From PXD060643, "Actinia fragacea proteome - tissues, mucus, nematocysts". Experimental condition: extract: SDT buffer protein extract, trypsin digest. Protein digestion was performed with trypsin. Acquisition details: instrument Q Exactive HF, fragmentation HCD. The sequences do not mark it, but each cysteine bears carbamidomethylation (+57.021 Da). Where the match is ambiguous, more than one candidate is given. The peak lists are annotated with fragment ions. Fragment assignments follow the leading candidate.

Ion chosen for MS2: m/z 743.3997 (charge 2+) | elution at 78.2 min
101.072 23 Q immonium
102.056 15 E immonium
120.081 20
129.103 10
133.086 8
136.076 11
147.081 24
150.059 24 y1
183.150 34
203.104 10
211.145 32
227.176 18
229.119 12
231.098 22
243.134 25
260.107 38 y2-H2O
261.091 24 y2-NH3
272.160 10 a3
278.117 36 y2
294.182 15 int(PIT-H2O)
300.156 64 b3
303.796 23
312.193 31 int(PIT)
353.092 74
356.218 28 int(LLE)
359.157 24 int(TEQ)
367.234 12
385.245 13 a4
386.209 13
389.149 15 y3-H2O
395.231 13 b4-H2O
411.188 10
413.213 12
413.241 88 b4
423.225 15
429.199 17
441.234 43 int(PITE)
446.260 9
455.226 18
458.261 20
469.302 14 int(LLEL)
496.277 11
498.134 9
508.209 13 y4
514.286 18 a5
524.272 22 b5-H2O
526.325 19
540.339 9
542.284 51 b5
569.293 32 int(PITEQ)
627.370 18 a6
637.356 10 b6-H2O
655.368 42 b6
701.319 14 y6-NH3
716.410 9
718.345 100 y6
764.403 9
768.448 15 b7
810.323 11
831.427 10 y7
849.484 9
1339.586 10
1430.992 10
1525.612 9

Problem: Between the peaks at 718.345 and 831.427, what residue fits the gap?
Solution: The peaks are 113.082 apart, matching leucine or isoleucine (L/I) with residue mass 113.084.

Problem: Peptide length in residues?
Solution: Number of residues: 13.

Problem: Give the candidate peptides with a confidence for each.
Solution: {"ADLLELLPITEQM": 0.99}

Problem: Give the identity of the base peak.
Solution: The peak at m/z 718.345 comes from y6, that is, the last 6 residues (PITEQM), charge 1+.

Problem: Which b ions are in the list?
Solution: b3, b4, b5, b6 and b7.

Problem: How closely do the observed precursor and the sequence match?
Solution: The theoretical m/z is 743.3971, which gives an error of +3.5 ppm.